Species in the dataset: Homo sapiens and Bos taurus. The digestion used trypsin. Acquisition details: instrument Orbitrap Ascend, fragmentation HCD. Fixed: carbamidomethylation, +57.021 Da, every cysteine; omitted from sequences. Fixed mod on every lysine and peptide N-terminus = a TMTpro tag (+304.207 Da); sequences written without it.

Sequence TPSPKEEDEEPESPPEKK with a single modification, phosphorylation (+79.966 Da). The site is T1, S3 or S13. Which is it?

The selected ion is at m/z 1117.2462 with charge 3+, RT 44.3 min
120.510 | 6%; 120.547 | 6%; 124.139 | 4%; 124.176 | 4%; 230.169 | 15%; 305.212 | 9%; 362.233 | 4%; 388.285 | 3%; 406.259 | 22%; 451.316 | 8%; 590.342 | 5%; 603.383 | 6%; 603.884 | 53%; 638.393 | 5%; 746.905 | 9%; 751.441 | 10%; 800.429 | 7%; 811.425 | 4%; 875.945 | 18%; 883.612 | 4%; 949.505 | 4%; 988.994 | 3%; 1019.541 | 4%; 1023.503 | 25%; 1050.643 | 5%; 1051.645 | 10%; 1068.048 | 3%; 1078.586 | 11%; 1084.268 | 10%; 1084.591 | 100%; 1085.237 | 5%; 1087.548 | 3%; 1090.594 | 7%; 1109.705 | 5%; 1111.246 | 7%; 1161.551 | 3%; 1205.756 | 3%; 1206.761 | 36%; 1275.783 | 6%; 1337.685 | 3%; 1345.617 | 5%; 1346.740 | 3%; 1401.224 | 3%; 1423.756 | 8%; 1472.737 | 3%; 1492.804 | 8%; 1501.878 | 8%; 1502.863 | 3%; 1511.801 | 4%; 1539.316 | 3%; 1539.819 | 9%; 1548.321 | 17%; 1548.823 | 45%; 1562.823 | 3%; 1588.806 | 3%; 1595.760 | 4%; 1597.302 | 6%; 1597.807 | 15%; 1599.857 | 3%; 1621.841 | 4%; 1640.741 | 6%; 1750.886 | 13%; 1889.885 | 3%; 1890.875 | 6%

With the modification at S13, the peptide reads TPSPKEEDEEPES(ph)PPEKK. Judged by b8 2+ at 746.905, b10 2+ at 875.945 and b10 at 1750.886, the fit is to S13 and not to S3. Evidence: b1 at 406.259, b10 2+ at 875.945 and b10 at 1750.886. Fits S13. Does not fit T1.

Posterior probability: 99%
Peak identities:
- 305.212: intact tag
- 406.259: b1
- 451.316: y1
- 590.342: b3
- 603.884: y5 2+
- 638.393: y6-H3PO4 2+
- 746.905: b8 2+
- 751.441: y8-H3PO4 2+
- 800.429: y8 2+
- 811.425: b9 2+
- 875.945: b10 2+
- 883.612: y2
- 988.994: b12 2+
- 1023.503: b13-H3PO4 2+
- 1084.591: precursor-H3PO4 3+
- 1109.705: y4
- 1111.246: precursor-H2O 3+
- 1206.761: y5
- 1275.783: y6-H3PO4
- 1401.224: b17-H3PO4 2+
- 1423.756: y17-H3PO4 2+
- 1472.737: y17 2+
- 1492.804: b8
- 1501.878: y8-H3PO4
- 1599.857: y8
- 1621.841: b9
- 1750.886: b10